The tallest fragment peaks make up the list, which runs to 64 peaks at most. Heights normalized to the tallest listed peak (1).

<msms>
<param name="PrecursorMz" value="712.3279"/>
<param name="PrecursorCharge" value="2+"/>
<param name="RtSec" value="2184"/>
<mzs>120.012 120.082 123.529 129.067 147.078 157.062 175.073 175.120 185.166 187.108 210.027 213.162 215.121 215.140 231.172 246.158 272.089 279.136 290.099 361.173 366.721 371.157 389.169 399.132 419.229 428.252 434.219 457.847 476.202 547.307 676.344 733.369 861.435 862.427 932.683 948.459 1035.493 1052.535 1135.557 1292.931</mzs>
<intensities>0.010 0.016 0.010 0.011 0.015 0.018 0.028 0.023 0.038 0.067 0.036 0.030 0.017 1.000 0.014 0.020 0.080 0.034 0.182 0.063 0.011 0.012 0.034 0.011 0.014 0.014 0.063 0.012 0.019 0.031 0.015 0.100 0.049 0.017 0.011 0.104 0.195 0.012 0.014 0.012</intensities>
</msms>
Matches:
1) SSDVSSQGEIGMAR (0.99)
Modified residues: none
Molecular formula: C55H94N18O24S
Calculated mass: 1422.6409 Da
Share of listed intensity explained: 45%
Protein match: ABC transporter domain-containing protein (AXG93_673s1320, A0A176WKS9)
Observed mass: 1422.641 Da
Annotation: y1 (175.120) | y2 (246.158) | y4 (434.219) | y5 (547.307) | y6 (676.344) | y7 (733.369) | y8 (861.435) | y9 (948.459) | y10 (1035.493) | b2 (175.073) | b3 (290.099) | b4 (389.169) | b5 (476.202) | b2-H2O (157.062) | b3-H2O (272.089) | b4-H2O (371.157) | a2 (147.078) | a4 (361.173) | internal VS (187.108)

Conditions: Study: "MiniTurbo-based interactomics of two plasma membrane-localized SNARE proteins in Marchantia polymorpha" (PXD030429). The origin of the sample is Marchantia polymorpha. The protease here was trypsin. Spectra were recorded on Q Exactive using HCD fragmentation.